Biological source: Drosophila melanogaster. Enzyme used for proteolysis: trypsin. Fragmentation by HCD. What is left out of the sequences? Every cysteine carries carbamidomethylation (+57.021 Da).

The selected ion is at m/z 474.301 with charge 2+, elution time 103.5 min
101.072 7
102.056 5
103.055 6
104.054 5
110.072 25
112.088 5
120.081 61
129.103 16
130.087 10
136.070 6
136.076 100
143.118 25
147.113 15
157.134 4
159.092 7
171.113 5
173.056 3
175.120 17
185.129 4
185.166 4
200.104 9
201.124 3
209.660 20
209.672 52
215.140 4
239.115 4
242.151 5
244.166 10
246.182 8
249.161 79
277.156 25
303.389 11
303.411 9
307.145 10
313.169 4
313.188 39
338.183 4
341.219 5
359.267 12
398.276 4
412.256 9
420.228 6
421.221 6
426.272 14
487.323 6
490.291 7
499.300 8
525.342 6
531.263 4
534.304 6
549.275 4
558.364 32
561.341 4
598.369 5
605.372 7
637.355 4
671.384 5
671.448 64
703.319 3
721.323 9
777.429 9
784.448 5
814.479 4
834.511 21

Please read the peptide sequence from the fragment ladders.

The precursor has m/z 474.301 and charge 2+, which gives a neutral mass of 946.587 Da.

y-ion ladder, read starting at the C-terminus, from H2O plus a proton (19.018):
y1 147.113: +128.095 = K
y2 246.182: +99.069 = V
y3 359.267: +113.085 = L/I
y4 487.323: +128.056 = Q
y5 558.364: +71.041 = A
y6 671.448: +113.084 = L/I
y7 834.511: +163.063 = Y
Step from the last y ion to MH+: 113.08 = L/I

The spectrum is assigned to LYIAQLVK, calculated mass 946.585 Da. The mass differences alone cannot distinguish L from I.

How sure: high, 99%
Identified fragments: 136.076: imm(Y), 249.161: a2, 671.448: y6, 313.188: internal IAQ, 558.364: y5, 277.156: b2, 834.511: y7, 129.103: y1-H2O, 147.113: y1, 426.272: internal IAQL, 359.267: y3, 130.087: y1-NH3, 244.166: y4++, 412.256: internal AQLV, 200.104: internal AQ, 246.182: y2, 101.072: imm(Q), 487.323: y4, 242.151: internal QL, 341.219: internal QLV, 185.129: internal IA, 157.134: internal IA-CO